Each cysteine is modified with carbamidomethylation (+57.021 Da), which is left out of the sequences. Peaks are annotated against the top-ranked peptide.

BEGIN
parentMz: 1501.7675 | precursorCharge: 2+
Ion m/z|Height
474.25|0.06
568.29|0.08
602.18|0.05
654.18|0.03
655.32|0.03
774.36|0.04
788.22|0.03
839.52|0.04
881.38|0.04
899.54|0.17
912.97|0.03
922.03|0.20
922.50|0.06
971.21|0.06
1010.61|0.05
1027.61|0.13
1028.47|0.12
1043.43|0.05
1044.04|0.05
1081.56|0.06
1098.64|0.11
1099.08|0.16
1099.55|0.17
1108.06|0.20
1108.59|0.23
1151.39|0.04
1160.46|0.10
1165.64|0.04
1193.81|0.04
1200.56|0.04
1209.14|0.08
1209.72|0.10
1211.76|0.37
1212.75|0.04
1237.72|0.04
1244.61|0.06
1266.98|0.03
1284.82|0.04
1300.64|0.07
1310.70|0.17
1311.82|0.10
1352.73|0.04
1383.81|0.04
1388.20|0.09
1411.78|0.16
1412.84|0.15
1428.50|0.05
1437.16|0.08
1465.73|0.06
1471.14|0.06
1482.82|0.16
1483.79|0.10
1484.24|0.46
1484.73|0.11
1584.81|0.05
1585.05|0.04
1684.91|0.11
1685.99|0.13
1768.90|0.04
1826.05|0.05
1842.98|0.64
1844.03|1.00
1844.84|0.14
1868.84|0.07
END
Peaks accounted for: 602.18 y5, 899.54 y8 +AII, 1027.61 y9 +Q, 1098.64 y10 +A, 1211.76 y11 +L, 1310.70 y12 +V, 1411.78 y13 +T, 1482.82 y14 +A, 1684.91 y16 +TT, 1842.98 y18 +GT, 922.03 y18^2+, 1108.59 y22^2+, 1165.64 y23^2+ +D, 1209.14 y24^2+ +S, 1244.61 y25^2+ +A, 1388.20 y28^2+ +ASQ, 1437.16 y29^2+ +V, 788.22 b8, 1160.46 b12, 1010.61 y9-NH3, 1081.56 y10-NH3, 1193.81 y11-H2O, 1465.73 y14-NH3, 1768.90 y17-NH3, 1826.05 y18-NH3, 568.29 b6-H2O, 1200.56 b13-NH3, 1300.64 b14-H2O, 1212.75 y11 iso1, 1311.82 y12 iso1, 1412.84 y13 iso1, 1483.79 y14 iso1, 1685.99 y16 iso1
Interpretation: EVASQASDEAGDGTTTATVLAQAIIREGIK 0.99
Modifications: none | Chemical formula: C125H212N36O49 | Calculated monoisotopic mass: 3001.5204 Da | Intensity explained: 54% | Bond coverage: 16 of 29 | Source protein: Chaperonin GroEL (groEL, A0A1E7YW66) | Protein positions: 76-105 | Protein's organism: Acidithiobacillus caldus | Precursor neutral mass: 3001.520 Da

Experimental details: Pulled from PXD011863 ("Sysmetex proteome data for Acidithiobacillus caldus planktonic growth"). The sample under study is from Acidithiobacillus caldus. Conditions of this sample: material: planktonic cells. Digestion enzyme: trypsin. Acquired on LTQ Orbitrap Elite. Fragment m/z values are accurate only to about 0.5.